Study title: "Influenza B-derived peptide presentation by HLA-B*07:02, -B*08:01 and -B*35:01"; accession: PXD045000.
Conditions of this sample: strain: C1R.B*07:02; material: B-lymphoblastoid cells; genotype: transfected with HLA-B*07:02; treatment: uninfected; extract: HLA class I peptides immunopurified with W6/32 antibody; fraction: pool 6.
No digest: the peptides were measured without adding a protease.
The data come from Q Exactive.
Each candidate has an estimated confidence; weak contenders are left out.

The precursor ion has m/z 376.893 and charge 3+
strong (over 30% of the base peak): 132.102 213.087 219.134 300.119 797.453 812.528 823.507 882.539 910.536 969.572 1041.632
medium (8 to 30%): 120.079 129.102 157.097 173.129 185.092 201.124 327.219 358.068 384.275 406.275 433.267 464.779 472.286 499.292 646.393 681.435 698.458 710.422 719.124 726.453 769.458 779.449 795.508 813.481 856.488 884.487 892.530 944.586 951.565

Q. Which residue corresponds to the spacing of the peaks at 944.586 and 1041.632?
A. The step is 97.046; proline (P) has residue mass 97.053 and matches it.

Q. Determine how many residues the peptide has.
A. Residue count: 10.

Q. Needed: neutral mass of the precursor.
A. Subtract 1.00728 from the m/z and multiply the result by 3: 1127.657 Da.

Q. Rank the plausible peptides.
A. SPDQKKIISL
Est. probability: 0.99

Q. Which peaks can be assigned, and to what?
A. [(132.102, "y1"), (157.097, "a2"), (185.092, "b2"), (201.124, "y2-H2O"), (213.087, "internal PD"), (219.134, "y2"), (300.119, "b3"), (406.275, "y7-H2O²⁺"), (499.292, "b9²⁺"), (710.422, "internal PDQKKI"), (769.458, "a7"), (779.449, "b7-H2O"), (797.453, "b7"), (812.528, "y7-NH3"), (882.539, "a8"), (892.530, "b8-H2O"), (910.536, "b8"), (944.586, "y8"), (1041.632, "y9")]

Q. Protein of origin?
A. GRAM domain-containing protein 2B (GRAMD2B, Q96HH9), residues 58 to 67.